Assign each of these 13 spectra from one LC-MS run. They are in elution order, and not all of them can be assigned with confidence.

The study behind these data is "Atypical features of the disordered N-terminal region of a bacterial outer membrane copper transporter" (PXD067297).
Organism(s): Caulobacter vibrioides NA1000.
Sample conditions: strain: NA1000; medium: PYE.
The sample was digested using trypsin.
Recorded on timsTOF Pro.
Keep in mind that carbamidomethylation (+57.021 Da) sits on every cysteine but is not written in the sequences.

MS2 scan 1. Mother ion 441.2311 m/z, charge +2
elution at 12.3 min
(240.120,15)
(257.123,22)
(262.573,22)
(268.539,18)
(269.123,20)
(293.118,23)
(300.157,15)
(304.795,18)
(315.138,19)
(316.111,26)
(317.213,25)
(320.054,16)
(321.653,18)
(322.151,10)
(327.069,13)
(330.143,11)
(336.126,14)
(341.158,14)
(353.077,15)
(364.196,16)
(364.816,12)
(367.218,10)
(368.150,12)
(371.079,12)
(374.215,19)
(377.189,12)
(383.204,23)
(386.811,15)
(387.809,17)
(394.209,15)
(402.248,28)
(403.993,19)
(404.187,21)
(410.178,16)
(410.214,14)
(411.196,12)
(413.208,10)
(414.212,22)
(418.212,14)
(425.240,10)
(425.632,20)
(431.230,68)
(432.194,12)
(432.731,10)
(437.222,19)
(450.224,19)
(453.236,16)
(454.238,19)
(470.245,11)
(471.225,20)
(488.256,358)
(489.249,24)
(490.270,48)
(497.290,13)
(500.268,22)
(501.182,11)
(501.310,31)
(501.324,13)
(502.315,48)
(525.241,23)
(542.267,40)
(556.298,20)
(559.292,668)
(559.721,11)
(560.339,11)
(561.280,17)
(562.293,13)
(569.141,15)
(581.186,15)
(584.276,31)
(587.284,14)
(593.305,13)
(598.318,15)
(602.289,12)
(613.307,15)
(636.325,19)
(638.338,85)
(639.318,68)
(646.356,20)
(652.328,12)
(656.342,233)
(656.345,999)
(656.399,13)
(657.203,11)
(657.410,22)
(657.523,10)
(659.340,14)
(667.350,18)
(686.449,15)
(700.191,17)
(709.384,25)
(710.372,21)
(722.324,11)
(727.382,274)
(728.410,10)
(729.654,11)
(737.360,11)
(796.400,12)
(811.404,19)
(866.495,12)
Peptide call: GPAPAGGGAAR
Match probability: 99%
Alternative assignments: nothing close
Organism: Caulobacter vibrioides
Assignments: 374.215 y4+, 431.230 y5+, 488.256 y6+, 559.292 y7+, 656.345 y8+, 727.382 y9+, 364.196 y9++, 394.209 b5+, 414.212 y5-NH3+, 471.225 y6-NH3+, 542.267 y7-NH3+, 639.318 y8-NH3+, 257.123 int. GGAA, 411.196 int. PAGGGA

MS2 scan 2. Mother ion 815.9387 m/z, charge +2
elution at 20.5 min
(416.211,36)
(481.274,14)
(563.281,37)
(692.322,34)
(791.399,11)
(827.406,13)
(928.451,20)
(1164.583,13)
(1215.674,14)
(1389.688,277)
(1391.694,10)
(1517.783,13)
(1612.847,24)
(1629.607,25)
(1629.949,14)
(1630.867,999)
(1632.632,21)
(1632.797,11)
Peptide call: IKPQVHHVEFPDGK
Match probability: 99%
Alternative assignments: nothing close
Organism: Caulobacter vibrioides
Assignments: 416.211 y4+, 563.281 y5+, 692.322 y6+, 791.399 y7+, 928.451 y8+, 1164.583 y10+, 1389.688 y12+, 1517.783 y13+, 1215.674 b10+, 1630.867 parent+

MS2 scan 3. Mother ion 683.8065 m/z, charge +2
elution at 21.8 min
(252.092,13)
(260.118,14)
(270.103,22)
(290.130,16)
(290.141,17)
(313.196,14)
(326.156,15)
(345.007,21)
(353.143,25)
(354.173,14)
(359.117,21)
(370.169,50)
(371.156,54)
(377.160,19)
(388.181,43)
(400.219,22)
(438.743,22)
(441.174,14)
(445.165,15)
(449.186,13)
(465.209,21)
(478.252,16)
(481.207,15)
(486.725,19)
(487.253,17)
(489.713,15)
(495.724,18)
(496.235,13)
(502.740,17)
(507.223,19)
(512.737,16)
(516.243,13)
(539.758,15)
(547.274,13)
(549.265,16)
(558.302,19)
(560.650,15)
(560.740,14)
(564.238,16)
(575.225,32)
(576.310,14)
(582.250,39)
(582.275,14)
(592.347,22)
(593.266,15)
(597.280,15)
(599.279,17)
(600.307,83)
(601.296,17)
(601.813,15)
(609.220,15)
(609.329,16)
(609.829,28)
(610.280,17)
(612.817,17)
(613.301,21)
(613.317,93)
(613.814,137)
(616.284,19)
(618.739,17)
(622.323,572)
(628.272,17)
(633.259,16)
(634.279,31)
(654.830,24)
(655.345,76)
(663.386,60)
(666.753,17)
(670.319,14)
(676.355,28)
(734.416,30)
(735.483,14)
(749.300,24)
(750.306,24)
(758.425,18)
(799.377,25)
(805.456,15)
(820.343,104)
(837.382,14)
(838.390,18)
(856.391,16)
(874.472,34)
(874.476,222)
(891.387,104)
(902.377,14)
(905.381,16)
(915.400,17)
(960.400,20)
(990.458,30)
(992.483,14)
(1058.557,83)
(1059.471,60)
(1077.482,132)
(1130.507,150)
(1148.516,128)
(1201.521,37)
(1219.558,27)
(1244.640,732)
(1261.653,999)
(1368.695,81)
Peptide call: KDFGGEDAAVSAAE
Match probability: 99%
Alternative assignments: nothing close
Organism: Caulobacter vibrioides
Assignments: 290.130 y3+, 377.160 y4+, 547.274 y6+, 634.279 b6+, 749.300 b7+, 820.343 b8+, 891.387 b9+, 990.458 b10+, 495.724 b10++, 1077.482 b11+, 1148.516 b12+, 1219.558 b13+, 610.280 b13++, 600.307 y7-H2O+, 616.284 b6-H2O+, 486.725 b10-H2O++, 1059.471 b11-H2O+, 1130.507 b12-H2O+, 1201.521 b13-H2O+

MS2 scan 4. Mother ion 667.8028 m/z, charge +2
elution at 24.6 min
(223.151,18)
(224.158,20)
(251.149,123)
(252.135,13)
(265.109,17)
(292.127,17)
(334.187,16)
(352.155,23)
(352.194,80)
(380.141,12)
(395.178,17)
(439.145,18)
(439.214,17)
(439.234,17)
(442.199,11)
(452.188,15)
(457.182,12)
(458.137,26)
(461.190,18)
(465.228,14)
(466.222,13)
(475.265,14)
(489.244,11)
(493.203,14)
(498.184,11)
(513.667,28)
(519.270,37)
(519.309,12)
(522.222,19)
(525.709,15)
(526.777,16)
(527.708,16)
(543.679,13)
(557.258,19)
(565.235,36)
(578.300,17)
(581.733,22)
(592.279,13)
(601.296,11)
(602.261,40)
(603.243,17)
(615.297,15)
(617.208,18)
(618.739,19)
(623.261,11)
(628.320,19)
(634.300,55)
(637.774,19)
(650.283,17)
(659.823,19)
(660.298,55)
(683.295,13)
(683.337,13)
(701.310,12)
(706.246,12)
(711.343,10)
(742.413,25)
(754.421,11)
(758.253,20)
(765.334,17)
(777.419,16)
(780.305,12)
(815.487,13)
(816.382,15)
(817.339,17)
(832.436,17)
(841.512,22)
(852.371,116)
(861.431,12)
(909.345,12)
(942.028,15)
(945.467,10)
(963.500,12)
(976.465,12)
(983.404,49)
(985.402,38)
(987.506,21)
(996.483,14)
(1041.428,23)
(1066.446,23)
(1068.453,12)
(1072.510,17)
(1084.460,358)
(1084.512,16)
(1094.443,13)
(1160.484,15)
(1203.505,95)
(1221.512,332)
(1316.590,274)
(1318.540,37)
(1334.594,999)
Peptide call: IHTMSMDGGVMR
Match probability: 99%
Alternative assignments: nothing close
Organism: Caulobacter vibrioides
Assignments: 519.270 y5+, 634.300 y6+, 765.334 y7+, 852.371 y8+, 983.404 y9+, 1084.460 y10+, 1221.512 y11+, 251.149 b2+, 352.194 b3+, 701.310 b6+, 1160.484 b11+, 1066.446 y10-H2O+, 1203.505 y11-H2O+, 602.261 y11-H2O++, 334.187 b3-H2O+, 465.228 b4-H2O+, 683.295 b6-H2O+, 223.151 a2+, 1334.594 parent+, 457.182 int. HTMS

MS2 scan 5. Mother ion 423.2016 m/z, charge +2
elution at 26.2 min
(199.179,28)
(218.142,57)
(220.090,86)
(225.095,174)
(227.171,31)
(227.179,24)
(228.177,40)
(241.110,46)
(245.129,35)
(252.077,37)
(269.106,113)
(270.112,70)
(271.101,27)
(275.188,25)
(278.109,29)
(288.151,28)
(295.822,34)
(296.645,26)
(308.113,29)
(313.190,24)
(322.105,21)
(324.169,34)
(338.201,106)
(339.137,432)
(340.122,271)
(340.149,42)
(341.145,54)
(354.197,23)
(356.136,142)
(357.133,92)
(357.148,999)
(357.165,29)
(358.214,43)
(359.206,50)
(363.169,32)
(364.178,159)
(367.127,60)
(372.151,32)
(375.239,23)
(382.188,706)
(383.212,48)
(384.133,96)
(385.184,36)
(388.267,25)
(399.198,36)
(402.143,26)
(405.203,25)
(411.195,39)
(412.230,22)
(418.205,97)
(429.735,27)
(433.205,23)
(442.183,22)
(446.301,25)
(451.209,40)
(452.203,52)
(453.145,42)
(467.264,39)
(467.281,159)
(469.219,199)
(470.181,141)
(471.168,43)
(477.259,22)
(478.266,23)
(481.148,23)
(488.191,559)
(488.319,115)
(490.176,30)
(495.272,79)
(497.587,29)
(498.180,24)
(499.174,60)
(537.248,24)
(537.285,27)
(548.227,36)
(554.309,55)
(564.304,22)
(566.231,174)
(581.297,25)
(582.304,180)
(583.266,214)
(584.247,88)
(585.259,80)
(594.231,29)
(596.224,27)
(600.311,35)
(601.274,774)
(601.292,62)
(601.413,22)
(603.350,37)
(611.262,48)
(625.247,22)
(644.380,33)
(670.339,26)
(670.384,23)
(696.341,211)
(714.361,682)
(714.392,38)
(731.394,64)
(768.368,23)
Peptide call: MLLMHSN
Match probability: 98%
Alternative assignments: nothing close
Organism: Caulobacter vibrioides
Assignments: 220.090 y2+, 357.148 y3+, 488.191 y4+, 601.274 y5+, 714.361 y6+, 245.129 b2+, 358.214 b3+, 339.137 y3-H2O+, 340.122 y3-NH3+, 470.181 y4-H2O+, 471.168 y4-NH3+, 583.266 y5-H2O+, 584.247 y5-NH3+, 696.341 y6-H2O+, 225.095 int. HS, 241.110 int. MH-CO, 269.106 int. MH, 356.136 int. MHS, 382.188 int. LMH, 469.219 int. LMHS, 495.272 int. LLMH

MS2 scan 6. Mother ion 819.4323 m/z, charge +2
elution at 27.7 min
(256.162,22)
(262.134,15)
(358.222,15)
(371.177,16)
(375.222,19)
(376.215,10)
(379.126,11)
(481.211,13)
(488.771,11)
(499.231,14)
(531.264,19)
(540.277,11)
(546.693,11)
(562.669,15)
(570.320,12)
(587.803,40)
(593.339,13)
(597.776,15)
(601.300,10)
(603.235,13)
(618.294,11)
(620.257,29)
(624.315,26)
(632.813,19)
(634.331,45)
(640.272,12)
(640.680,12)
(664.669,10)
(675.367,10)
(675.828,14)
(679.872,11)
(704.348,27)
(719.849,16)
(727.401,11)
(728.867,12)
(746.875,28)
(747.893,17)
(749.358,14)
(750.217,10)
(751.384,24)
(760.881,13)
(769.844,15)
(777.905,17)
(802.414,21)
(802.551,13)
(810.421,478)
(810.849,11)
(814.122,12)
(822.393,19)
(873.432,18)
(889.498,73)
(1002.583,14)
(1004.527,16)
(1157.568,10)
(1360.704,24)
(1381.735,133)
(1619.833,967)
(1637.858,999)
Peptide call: QGANQHLAAISTALDK
Match probability: 90%
Alternative assignments: nothing close
Organism: Caulobacter vibrioides
Assignments: 375.222 y3+, 634.331 y6+, 889.498 y9+, 1002.583 y10+, 570.320 y11++, 1381.735 y13+, 499.231 b5+, 749.358 b7+, 1004.527 b10+, 481.211 b5-H2O+, 873.432 b9-H2O+, 587.803 b12-H2O++, 679.872 b14-H2O++, 810.421 parent-H2O++, 1637.858 parent+

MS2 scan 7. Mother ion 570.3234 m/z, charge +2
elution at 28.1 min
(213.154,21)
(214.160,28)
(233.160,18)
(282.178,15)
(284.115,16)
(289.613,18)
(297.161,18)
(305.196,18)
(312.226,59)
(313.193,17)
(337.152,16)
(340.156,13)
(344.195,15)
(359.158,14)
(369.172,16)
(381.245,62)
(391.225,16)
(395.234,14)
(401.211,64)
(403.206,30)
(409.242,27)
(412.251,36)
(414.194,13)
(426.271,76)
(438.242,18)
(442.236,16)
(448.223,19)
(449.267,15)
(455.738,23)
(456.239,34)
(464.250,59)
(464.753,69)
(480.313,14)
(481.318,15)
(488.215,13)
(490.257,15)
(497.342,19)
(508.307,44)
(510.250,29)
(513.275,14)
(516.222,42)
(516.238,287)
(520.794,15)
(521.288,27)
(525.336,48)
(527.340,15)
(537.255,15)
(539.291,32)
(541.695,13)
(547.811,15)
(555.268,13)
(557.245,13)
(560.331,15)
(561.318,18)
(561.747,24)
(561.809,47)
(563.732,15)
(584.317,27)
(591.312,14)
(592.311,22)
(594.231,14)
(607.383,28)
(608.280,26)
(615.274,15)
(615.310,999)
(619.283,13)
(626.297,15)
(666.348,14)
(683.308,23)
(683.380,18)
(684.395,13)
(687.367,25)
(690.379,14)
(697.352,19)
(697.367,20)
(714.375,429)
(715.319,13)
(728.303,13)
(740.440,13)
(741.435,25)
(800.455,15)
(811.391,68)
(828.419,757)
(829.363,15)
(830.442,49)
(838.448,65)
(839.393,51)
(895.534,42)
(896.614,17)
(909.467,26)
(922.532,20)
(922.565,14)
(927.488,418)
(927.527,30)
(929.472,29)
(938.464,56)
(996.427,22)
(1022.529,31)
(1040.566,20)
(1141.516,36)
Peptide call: VLVNVVDRPE
Match probability: 99%
Alternative assignments: nothing close
Organism: Caulobacter vibrioides
Assignments: 401.211 y3+, 516.238 y4+, 615.310 y5+, 714.375 y6+, 828.419 y7+, 927.488 y8+, 464.250 y8++, 1040.566 y9+, 520.794 y9++, 312.226 b3+, 426.271 b4+, 525.336 b5+, 895.534 b8+, 697.352 y6-NH3+, 811.391 y7-NH3+, 909.467 y8-H2O+, 455.738 y8-NH3++, 409.242 b4-NH3+, 508.307 b5-NH3+, 607.383 b6-NH3+, 497.342 a5+, 561.318 parent-H2O++, 561.809 parent-NH3++, 464.753 y8++ iso1

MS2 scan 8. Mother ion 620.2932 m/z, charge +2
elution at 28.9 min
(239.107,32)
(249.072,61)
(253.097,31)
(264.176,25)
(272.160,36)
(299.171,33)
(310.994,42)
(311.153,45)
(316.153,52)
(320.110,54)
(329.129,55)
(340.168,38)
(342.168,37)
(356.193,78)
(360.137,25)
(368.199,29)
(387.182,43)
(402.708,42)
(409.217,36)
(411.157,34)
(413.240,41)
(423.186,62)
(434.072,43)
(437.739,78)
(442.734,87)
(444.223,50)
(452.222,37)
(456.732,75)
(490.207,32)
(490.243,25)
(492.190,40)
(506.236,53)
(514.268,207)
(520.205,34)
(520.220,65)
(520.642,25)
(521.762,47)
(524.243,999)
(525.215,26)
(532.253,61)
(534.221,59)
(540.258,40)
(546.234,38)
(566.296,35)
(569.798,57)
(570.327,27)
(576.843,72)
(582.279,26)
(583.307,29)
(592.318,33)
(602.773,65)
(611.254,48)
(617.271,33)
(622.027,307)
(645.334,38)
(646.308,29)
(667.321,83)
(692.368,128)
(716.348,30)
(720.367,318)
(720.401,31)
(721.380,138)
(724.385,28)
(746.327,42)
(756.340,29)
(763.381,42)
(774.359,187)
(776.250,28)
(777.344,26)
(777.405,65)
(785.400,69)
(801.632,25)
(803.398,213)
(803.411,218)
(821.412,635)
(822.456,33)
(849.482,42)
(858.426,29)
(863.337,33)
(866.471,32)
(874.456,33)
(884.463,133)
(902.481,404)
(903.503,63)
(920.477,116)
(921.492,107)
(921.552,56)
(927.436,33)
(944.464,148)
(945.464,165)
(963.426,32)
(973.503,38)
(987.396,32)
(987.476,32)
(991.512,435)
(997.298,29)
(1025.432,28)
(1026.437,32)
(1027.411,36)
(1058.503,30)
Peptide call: DHTGLPVTVADD
Match probability: 99%
Alternative assignments: nothing close
Organism: Caulobacter vibrioides
Assignments: 249.072 y2+, 320.110 y3+, 520.220 y5+, 716.348 y7+, 253.097 b2+, 411.157 b4+, 524.243 b5+, 311.153 b6++, 720.367 b7+, 821.412 b8+, 920.477 b9+, 991.512 b10+, 506.236 b5-H2O+, 803.398 b8-H2O+, 902.481 b9-H2O+, 973.503 b10-H2O+, 692.368 a7+, 272.160 int. TGL, 409.217 int. HTGL, 583.307 int. PVTVAD

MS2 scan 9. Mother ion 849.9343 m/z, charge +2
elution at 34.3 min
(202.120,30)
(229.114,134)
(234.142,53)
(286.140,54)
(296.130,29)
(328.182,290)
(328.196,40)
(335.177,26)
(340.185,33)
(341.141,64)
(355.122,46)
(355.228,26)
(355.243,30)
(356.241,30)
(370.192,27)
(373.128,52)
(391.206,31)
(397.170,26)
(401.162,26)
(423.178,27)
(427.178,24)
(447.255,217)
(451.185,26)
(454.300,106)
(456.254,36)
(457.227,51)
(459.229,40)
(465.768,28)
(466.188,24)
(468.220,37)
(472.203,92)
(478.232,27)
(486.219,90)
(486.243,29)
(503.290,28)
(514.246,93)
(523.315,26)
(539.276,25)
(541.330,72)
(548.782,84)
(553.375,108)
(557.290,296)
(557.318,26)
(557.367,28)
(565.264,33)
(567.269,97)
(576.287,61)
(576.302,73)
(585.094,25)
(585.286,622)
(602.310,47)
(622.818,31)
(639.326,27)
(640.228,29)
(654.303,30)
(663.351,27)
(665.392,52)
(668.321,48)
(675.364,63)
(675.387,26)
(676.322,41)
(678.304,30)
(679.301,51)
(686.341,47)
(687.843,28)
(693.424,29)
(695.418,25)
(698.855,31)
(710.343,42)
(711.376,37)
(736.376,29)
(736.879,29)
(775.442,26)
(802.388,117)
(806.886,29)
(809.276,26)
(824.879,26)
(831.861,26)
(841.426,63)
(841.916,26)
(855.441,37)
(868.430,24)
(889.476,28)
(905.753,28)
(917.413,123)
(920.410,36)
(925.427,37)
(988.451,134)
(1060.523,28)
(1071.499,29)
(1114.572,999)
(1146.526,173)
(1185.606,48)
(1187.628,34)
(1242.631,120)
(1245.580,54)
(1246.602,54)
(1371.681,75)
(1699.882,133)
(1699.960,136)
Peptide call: DLVEGAPQ(deam)NVVENVSK
Match probability: 50%
Alternative assignments: DLVEGAPQN(deam)VVENVSK - 45%
Too few site-determining ions to place the modification firmly.
Organism: Caulobacter vibrioides
Assignments (top candidate): 234.142 y2+, 447.255 y4+, 576.302 y5+, 675.364 y6+, 1114.572 y10+, 1185.606 y11+, 1242.631 y12+, 1371.681 y13+, 686.341 y13++, 229.114 b2+, 328.182 b3+, 457.227 b4+, 514.246 b5+, 585.286 b6+, 925.427 b9+, 548.782 y10-H2O++, 567.269 b6-H2O+, 557.290 a6+, 841.426 parent-NH3++, 286.140 int. VEG, 341.141 int. PQ(deam)N, 668.321 int. PQ(deam)NVVE

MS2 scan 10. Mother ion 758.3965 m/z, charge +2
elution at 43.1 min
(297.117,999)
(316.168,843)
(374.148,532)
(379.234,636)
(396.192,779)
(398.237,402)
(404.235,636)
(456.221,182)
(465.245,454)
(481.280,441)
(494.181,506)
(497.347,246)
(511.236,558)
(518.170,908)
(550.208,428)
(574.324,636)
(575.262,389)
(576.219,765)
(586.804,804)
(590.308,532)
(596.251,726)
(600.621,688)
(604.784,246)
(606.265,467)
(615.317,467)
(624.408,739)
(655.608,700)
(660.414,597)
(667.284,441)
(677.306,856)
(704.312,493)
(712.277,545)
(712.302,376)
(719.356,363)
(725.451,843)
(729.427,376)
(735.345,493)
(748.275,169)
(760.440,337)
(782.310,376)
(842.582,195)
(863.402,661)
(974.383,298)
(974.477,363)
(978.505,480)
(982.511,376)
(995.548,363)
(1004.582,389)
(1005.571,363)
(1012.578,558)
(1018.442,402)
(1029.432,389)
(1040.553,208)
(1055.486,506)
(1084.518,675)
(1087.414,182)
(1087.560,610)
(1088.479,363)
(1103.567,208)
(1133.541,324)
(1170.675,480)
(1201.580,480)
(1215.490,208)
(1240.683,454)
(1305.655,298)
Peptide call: VLGGAILTSEAINEE
Match probability: 70%
Alternative assignments: nothing close
Assignments: 575.262 y5+, 704.312 y6+, 398.237 b5+, 624.408 b7+, 725.451 b8+, 1012.578 b11+

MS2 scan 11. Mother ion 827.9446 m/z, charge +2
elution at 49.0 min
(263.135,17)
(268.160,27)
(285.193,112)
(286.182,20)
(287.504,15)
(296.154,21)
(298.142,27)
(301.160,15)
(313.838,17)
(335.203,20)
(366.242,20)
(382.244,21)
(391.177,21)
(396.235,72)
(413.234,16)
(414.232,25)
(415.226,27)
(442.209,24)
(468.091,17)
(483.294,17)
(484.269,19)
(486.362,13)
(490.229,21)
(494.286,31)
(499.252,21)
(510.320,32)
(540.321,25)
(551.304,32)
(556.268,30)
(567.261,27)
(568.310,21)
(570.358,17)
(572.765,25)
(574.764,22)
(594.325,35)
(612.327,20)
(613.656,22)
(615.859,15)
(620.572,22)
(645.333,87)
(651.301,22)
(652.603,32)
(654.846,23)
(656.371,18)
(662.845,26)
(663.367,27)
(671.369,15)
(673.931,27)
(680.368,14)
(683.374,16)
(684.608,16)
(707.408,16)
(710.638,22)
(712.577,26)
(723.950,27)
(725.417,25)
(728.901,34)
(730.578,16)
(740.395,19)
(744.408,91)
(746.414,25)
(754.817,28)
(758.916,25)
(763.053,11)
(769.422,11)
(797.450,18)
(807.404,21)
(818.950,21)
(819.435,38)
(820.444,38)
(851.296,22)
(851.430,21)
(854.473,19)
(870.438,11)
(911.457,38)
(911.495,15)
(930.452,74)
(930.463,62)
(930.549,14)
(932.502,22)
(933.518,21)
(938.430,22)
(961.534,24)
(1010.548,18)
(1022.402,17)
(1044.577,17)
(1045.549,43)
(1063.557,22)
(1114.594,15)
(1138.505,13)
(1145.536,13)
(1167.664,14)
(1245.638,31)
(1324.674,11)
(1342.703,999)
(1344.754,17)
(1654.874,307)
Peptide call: AAGLPTTLADVRPEPF
Match probability: 70%
Alternative assignments: nothing close
Assignments: 263.135 y2+, 645.333 y5+, 744.408 y6+, 930.463 y8+, 1245.638 y11+, 1342.703 y12+, 612.327 b7+, 725.417 b8+, 911.495 b10+, 1010.548 b11+, 1324.674 y12-H2O+, 662.845 y12-H2O++, 594.325 b7-H2O+, 707.408 b8-H2O+, 818.950 parent-H2O++, 819.435 parent-NH3++, 1654.874 parent+

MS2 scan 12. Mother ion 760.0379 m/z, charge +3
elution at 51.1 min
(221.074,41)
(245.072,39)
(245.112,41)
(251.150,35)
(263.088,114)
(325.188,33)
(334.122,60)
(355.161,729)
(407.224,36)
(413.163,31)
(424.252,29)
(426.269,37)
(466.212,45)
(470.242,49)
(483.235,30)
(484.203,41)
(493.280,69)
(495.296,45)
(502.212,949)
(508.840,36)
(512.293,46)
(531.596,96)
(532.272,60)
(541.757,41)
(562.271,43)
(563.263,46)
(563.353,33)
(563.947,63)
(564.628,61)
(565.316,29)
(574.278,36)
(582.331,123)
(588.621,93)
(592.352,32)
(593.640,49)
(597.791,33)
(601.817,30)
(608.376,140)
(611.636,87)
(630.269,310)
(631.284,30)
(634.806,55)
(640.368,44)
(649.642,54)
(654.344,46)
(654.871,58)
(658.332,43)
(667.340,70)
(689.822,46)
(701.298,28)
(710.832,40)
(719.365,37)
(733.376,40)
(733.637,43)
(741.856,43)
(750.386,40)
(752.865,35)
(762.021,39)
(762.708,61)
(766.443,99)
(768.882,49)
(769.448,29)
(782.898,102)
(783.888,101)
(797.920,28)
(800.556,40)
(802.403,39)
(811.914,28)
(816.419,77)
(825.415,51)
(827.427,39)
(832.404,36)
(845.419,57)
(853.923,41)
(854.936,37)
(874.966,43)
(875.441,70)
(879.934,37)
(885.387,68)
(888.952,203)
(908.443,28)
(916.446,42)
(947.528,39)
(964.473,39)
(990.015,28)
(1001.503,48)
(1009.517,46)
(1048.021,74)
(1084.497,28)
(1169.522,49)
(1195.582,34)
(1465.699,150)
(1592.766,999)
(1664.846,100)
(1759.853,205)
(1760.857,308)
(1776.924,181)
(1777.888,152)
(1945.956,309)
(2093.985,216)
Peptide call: AIPLNVSAPFHCPLMQPAADE
Match probability: 90%
Alternative assignments: nothing close
Organism: Caulobacter vibrioides
Assignments: 263.088 y2+, 334.122 y3+, 502.212 y5+, 630.269 y6+, 885.387 y16++, 2093.985 y19+, 608.376 b6+, 766.443 b8+, 654.344 b12++, 1776.924 b16+, 888.952 b16++, 245.072 y2-H2O+, 484.203 y5-H2O+, 565.316 b11-H2O++, 750.386 b14-H2O++, 816.419 b15-NH3++, 1759.853 b16-NH3+, 879.934 b16-H2O++, 964.473 b18-NH3++, 325.188 int. PLN, 355.161 int. PAAD, 424.252 int. PLNV, 470.242 int. PLMQ, 1760.857 b16-NH3+ iso1

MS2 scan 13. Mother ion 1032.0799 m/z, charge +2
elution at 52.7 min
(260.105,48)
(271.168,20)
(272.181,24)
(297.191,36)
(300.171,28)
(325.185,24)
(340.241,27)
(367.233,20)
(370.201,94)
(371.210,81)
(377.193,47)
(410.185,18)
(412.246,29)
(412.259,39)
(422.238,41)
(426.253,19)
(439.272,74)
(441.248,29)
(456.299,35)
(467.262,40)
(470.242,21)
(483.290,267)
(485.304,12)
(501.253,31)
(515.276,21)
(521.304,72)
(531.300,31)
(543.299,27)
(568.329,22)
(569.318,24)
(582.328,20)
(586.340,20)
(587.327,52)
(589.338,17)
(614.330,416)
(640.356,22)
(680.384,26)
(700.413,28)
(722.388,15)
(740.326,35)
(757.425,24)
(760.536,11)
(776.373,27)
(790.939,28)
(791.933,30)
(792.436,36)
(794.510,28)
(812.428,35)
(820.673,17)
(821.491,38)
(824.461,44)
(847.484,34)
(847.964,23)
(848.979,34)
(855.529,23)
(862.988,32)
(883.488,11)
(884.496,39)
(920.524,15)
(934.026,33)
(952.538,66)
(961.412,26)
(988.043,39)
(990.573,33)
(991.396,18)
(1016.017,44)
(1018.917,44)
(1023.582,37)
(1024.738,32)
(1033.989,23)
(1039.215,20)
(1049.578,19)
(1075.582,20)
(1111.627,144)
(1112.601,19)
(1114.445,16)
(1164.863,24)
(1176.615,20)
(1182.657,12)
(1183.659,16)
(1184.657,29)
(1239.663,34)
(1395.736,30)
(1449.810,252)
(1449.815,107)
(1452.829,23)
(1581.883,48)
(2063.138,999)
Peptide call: AGAVAIMPLGAPIGSGLGIQNR
Match probability: 85%
Alternative assignments: nothing close
Organism: Caulobacter vibrioides
Assignments: 587.327 y5+, 700.413 y6+, 757.425 y7+, 1111.627 y11+, 1182.657 y12+, 1239.663 y13+, 1449.815 y15+, 790.939 y16++, 847.484 y17++, 370.201 b5+, 483.290 b6+, 614.330 b7+, 824.461 b9+, 952.538 b11+, 1049.578 b12+, 883.488 y9-H2O+, 988.043 y21-NH3++, 586.340 a7+, 2063.138 parent+, 1183.659 y12+ iso1